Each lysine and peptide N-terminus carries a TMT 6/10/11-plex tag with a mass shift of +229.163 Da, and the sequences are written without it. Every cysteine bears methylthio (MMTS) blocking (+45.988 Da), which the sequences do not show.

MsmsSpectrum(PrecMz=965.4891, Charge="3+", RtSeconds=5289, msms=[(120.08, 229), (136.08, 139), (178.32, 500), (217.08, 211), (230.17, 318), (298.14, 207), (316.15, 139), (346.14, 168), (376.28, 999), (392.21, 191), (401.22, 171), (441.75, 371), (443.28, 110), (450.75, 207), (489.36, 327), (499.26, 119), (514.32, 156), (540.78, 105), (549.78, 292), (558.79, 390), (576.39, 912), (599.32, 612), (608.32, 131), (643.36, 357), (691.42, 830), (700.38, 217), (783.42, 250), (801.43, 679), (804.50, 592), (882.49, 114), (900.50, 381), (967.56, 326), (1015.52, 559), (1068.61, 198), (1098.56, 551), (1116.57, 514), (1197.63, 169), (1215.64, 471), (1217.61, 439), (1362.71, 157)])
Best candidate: VNAEGTVDTVFSEVCTYLDSLK, secure, 99%
Molecular formula: C121[13C]8H206N26[15N]2O42S2 | Backbone bonds with an ion: 18 of 21 | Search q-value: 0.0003 | Measured neutral mass: 2893.445 Da | Residues whose order the peaks leave open: V1-N2, S12-V14
Fragment ions: 376.28 = y_1 | 489.36 = y_2 | 576.39 = y_3 | 691.42 = y_4 | 804.50 = y_5 | 967.56 = y_6 | 1068.61 = y_7 | 1217.61 = y_8 | 443.28 = b_2 | 514.32 = b_3 | 643.36 = b_4 | 700.38 = b_5 | 801.43 = b_6 | 900.50 = b_7 | 1015.52 = b_8 | 1116.57 = b_9 | 1215.64 = b_10 | 1362.71 = b_11 | 783.42 = b_6-H2O | 882.49 = b_7-H2O | 1098.56 = b_9-H2O | 1197.63 = b_10-H2O | 217.08 = int. DT | 298.14 = int. TVD-H2O | 316.15 = int. TVD | 120.08 = immonium F | 136.08 = immonium Y | 230.17 = whole tag

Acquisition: Organism: Mus musculus. Sample conditions: strain: C57BL/6J; material: quadriceps muscle; extract: TiO2 phosphopeptide enrichment (acetyl-lysine flow-through); sex: female; mixed groups: young, aged, aged + Corylin, pooled reference. Protease for the digest: trypsin. Instrument for these spectra: Orbitrap Fusion Lumos.